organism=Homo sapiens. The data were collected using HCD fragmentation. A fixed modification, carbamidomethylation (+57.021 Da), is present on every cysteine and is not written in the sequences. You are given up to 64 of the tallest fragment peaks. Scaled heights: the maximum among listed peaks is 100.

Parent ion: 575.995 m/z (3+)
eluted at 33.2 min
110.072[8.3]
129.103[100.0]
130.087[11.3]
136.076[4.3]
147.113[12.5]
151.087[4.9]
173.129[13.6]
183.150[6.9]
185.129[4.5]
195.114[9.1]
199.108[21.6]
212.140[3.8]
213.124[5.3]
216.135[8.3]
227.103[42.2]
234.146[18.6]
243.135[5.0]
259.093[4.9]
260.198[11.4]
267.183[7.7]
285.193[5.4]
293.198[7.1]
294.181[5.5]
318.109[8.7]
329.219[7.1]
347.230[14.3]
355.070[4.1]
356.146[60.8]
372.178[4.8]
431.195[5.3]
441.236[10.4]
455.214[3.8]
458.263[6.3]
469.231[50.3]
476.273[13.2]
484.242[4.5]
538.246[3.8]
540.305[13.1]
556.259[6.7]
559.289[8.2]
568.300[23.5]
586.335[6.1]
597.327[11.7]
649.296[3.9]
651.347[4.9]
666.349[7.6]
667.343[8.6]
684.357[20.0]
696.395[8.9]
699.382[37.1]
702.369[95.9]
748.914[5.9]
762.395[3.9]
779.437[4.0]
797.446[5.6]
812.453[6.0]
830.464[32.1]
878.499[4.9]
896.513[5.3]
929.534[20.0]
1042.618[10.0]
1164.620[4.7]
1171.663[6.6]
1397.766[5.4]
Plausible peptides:
* KTVPEELVKPEELSK, firm
Molecular formula: C77H132N18O26 | Monoisotopic mass: 1724.9560 Da | Neutral mass: 1724.963 Da | Residues the ladder does not order: K1-T2, P4-E5, P10-E11
Peak identities: 129.103 [y1-H2O], 130.087 [y1-NH3], 147.113 [y1], 199.108 [PE-CO internal], 212.140 [b2-H2O], 213.124 [b2-NH3], 216.135 [y2-H2O], 227.103 [PE internal], 234.146 [y2], 243.135 [EL internal], 259.093 [EE internal], 329.219 [b3], 347.230 [y3], 356.146 [PEE internal], 372.178 [EEL internal], 455.214 [VPEE internal], 458.263 [y4-H2O], 469.231 [PEEL internal], 476.273 [y4], 484.242 [KPEE internal], 556.259 [PEELS internal], 568.300 [PEELV internal], 586.335 [y10++], 666.349 [b6-H2O], 684.357 [b6], 696.395 [PEELVK internal], 699.382 [y12++], 702.369 [y6], 748.914 [y13++], 779.437 [b7-H2O], 797.446 [b7], 812.453 [y7-H2O], 830.464 [y7], 878.499 [b8-H2O], 896.513 [b8], 929.534 [y8], 1042.618 [y9], 1171.663 [y10], 1397.766 [y12]